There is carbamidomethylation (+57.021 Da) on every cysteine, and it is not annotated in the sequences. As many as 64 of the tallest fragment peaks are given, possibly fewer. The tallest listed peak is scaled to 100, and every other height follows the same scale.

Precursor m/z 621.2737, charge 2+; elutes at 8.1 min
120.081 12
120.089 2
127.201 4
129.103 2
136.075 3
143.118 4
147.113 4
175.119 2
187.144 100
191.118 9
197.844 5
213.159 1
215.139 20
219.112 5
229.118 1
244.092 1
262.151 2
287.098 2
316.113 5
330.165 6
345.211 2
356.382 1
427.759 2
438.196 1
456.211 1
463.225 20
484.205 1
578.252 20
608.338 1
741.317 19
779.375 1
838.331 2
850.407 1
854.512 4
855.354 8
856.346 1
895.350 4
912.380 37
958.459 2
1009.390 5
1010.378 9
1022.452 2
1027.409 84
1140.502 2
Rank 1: TLDGNYDSNSR
How sure: confident, 99%
Calculated monoisotopic mass: 1240.5320 Da | Intensity explained: 82% | Cleavages seen: 9 of 10 | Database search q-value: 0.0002 | Observed mass: 1240.533 Da
Ions assigned:
- 136.08: Y immonium
- 175.12: y1
- 187.14: a2
- 215.14: b2
- 229.12: internal-LD
- 262.15: y2
- 287.10: internal-DGN
- 330.17: b3
- 463.23: y4
- 484.21: b5-NH3
- 578.25: y5
- 741.32: y6
- 838.33: y7-NH3
- 855.35: y7
- 895.35: y8-NH3
- 912.38: y8
- 1009.39: y9-H2O
- 1010.38: y9-NH3
- 1027.41: y9
- 1140.50: y10

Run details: Proteins were digested with trypsin. Fragmentation = HCD.